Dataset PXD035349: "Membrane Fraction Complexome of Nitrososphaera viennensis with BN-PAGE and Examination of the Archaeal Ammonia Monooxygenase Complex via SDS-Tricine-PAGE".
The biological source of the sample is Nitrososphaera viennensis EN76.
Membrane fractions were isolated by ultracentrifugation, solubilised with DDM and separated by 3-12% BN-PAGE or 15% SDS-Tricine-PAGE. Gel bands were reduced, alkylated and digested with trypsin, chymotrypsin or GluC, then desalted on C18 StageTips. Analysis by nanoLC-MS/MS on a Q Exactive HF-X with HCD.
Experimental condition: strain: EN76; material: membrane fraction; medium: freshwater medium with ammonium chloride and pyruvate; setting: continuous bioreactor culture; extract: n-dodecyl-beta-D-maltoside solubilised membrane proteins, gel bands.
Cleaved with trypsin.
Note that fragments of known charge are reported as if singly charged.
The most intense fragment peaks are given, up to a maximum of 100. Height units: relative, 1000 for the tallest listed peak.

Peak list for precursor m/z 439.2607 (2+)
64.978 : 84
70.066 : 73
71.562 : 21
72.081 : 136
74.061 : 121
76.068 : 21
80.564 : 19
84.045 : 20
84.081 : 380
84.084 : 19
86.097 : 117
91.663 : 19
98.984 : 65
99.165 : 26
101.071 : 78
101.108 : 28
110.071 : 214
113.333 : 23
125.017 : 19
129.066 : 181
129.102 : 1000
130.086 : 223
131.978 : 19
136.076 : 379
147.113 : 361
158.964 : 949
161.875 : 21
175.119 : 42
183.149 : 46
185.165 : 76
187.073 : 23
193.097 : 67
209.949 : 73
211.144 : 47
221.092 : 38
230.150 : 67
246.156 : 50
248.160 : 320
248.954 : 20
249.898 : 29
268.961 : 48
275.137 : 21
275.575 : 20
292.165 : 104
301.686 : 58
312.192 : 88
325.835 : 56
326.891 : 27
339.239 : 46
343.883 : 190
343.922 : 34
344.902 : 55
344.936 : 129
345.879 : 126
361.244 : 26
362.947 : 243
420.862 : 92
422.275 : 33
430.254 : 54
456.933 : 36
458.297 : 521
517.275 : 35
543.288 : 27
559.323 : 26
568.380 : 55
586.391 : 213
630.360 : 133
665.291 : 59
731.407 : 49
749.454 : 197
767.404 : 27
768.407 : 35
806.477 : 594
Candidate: AGYKPITK
How sure: 0.99
Formula: C41H68N10O11
Monoisotopic mass: 876.5069 Da
Precursor error: -0.1 ppm
Protein match: Large ribosomal subunit protein uL30 (rpl30p, A0A060HK13)
Position in protein: 79-86
Measured neutral mass: 876.507 Da
Annotated peaks: 147.11 = y_1 | 248.16 = y_2 | 361.24 = y_3 | 458.30 = y_4 | 586.39 = y_5 | 749.45 = y_6 | 806.48 = y_7 | 129.07 = b_2 | 517.28 = b_5 | 630.36 = b_6 | 731.41 = b_7 | 129.10 = y_1-18 | 130.09 = y_1-17 | 230.15 = y_2-18 | 568.38 = y_5-18 | 101.07 = a_2 | 430.25 = parent-18^2+ | 183.15 = int PI-28 | 193.10 = int GY-28 | 211.14 = int PI | 221.09 = int GY | 292.17 = int YK | 312.19 = int PIT | 339.24 = int KPI | 70.07 = immonium P | 74.06 = immonium T | 84.08 = immonium K-17 | 86.10 = immonium L/I | 101.11 = immonium K | 136.08 = immonium Y